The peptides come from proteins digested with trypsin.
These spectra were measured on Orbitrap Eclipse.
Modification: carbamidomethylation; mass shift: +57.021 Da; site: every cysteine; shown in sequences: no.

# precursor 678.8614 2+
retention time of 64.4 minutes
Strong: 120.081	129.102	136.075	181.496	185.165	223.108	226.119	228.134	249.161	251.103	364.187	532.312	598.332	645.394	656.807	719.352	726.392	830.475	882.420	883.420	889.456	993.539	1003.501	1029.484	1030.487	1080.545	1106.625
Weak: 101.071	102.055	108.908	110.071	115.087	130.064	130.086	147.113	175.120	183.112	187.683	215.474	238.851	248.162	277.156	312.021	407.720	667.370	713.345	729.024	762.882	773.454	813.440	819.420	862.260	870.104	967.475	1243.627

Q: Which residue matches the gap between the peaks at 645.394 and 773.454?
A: The spacing comes out at 128.060. That corresponds to glutamine (Q), residue mass 128.059.

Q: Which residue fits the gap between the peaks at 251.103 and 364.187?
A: For a gap of 113.084, the match is leucine or isoleucine (L/I), with residue mass 113.084.

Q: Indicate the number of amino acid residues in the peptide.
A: Number of residues: 12.

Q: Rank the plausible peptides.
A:
- SYLYGQLANVTK (99%)

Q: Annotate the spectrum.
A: 223.108 -> a2 | 251.103 -> b2 | 993.539 -> y9 | 830.475 -> y8 | 136.075 -> immonium Y | 1106.625 -> y10 | 249.161 -> int. YL-CO | 532.312 -> y5 | 129.102 -> y1-H2O | 364.187 -> b3 | 645.394 -> y6 | 277.156 -> int. YL | 813.440 -> y8-NH3 | 773.454 -> y7 | 248.162 -> y2 | 130.086 -> y1-NH3 | 147.113 -> y1 | 101.071 -> immonium Q

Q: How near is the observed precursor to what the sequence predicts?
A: Calculation gives m/z 678.8615, hence an error of -0.2 ppm.